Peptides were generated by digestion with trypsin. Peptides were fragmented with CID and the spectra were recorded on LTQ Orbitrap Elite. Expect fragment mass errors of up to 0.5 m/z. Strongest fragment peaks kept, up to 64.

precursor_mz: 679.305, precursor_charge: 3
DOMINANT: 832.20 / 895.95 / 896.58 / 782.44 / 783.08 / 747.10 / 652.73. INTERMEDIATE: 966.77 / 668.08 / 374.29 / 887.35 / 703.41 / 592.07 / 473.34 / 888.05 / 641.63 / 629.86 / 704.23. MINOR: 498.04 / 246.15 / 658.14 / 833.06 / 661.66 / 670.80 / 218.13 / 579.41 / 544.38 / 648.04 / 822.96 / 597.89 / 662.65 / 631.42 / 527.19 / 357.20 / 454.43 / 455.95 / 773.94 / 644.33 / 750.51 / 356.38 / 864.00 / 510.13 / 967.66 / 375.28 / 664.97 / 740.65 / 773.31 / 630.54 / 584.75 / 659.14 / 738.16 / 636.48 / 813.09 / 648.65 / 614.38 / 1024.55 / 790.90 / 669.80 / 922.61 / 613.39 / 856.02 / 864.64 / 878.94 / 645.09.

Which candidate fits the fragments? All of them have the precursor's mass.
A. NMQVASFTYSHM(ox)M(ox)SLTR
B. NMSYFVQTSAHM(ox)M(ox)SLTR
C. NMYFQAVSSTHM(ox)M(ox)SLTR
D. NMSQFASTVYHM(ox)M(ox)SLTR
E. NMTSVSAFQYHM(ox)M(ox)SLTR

Pick A, NMQVASFTYSHM(ox)M(ox)SLTR. Ion types: b and y; matched: 15 for A, 4 for B, 6 for C, 4 for D and 4 for E.

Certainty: highly likely, 90%
Labelled peaks:
  218.13 a2
  246.15 b2
  357.20 b3-17
  374.29 b3
  375.28 b3 13C
  454.43 y7^2
  473.34 b4
  498.04 y8^2
  544.38 b5
  579.41 y9^2
  592.07 y15-18^3 or y15-17^3
  629.86 y10^2
  631.42 b6
  641.63 y16^3
  703.41 y11^2
  747.10 y12^2
  782.44 y13^2
  832.20 y14^2
  887.35 y15-18^2 or y15-17^2
  895.95 y15^2